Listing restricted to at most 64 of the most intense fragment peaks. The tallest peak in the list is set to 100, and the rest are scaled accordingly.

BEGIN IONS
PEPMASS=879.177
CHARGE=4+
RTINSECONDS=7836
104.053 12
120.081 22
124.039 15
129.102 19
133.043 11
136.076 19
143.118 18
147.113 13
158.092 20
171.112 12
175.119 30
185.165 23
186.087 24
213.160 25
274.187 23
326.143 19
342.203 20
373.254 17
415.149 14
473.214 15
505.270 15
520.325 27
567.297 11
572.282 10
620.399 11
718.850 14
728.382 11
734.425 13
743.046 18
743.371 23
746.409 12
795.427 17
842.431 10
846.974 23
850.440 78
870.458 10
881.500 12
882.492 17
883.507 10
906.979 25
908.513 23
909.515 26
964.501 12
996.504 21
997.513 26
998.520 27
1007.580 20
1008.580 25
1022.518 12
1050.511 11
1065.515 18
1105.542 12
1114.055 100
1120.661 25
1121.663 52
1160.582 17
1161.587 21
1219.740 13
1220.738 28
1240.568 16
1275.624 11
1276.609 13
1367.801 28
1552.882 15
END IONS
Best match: GLEDLDGGLGSC[Carbamidomethyl]LPSDDLPFLEEPASGRRPESK 90%
Mods: carbamidomethylation on C12; Theoretical neutral mass: 3512.6729 Da; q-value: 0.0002; Organism: Mus musculus; Observed mass: 3512.679 Da; Order not shown by the fragments: G1-L2, E3-L13, S15-D16, P19-F20, L21-S32
Annotated peaks: immonium F at 120.081; y1-H2O at 129.102; immonium C(cam) at 133.043; a2 at 143.118; y1 at 147.113; b2 at 171.112; PSDD internal at 415.149; y15³⁺ at 567.297; y13²⁺ at 728.382; y20³⁺ at 743.046; y15²⁺ at 850.440; y16²⁺ at 906.979; y17²⁺ at 964.501; y19²⁺ at 1065.515; y20-NH3²⁺ at 1105.542; y20²⁺ at 1114.055; y21-H2O²⁺ at 1161.587

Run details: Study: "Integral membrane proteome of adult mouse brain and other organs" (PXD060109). The sample analysed here came from Mus musculus. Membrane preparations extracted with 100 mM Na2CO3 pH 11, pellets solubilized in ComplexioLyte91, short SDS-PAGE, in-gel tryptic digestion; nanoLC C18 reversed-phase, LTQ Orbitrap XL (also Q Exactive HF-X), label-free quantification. Cleavage enzyme: trypsin.